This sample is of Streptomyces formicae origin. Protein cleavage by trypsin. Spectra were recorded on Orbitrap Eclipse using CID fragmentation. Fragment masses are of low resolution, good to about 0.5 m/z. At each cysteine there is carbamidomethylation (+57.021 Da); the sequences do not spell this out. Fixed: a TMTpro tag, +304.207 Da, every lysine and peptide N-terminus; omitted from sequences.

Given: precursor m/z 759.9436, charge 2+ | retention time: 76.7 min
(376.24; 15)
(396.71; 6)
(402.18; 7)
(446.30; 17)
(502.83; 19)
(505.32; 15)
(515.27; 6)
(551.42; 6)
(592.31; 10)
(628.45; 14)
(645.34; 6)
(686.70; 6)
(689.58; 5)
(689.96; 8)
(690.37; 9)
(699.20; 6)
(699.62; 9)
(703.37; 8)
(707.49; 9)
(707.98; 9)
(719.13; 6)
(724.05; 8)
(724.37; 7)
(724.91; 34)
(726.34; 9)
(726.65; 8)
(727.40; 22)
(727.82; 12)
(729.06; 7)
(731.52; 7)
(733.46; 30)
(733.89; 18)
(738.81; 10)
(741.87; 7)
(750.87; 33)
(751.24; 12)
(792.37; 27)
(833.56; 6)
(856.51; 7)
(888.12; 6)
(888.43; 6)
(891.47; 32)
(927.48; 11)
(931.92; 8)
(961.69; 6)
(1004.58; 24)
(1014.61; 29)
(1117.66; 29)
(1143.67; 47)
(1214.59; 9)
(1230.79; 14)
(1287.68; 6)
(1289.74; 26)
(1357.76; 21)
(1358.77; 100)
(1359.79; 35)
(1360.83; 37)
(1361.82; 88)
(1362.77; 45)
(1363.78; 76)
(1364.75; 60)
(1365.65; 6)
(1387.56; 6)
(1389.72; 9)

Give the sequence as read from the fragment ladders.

The neutral mass of the precursor (m/z 759.9436, 2+) is 1517.873 Da.

Starting from water plus a proton (19.018), the y series reads from the C-terminus:
y 402.18: +383.16 = an unresolved gap
y 515.27: +113.09 = L/I
y 628.45: +113.18 = L/I
y 727.40: +98.95 = V
y 856.51: +129.11 = E
y 927.48: +70.97 = A
y 1014.61: +87.13 = S
y 1143.67: +129.06 = E
From the final y ion to the whole peptide (MH+): 375.21 = A with the terminal +304.21

b ions: N-terminus first, starting mass one proton (1.007):
b1 376.24: +375.23 = A with the terminal +304.21
b2 505.32: +129.08 = E
b3 592.31: +86.99 = S
b5 792.37: +200.06 = perhaps A + E, or L/I + S, or T + V (order unknown)
b6 891.47: +99.10 = V
b7 1004.58: +113.11 = L/I
b8 1117.66: +113.08 = L/I
b9 1230.79: +113.13 = L/I
b10 1287.68: +56.89 = G
MH+ less water exceeds the last b ion by 213.19, corresponding to perhaps G + R, or N + V (order unknown)

From these steps alone: AESAEVLLLG[gap 213.19]. L = Leu or Ile.

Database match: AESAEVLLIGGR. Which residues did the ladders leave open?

213.19 Da is GR, whose residues add up to 213.123.
Peptide mass: 1517.874 Da (calculated).

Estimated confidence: 0.99
What each peak is: b1 = 376.24, y4 = 402.18, b2 = 505.32, y5 = 515.27, b3 = 592.31, y6 = 628.45, b4-H2O = 645.34, y7 = 727.40, parent-H2O^2 = 750.87, b5 = 792.37, y8 = 856.51, b6 = 891.47, y9 = 927.48, b7 = 1004.58, y10 = 1014.61, b8 = 1117.66, y11 = 1143.67, b9 = 1230.79, b10 = 1287.68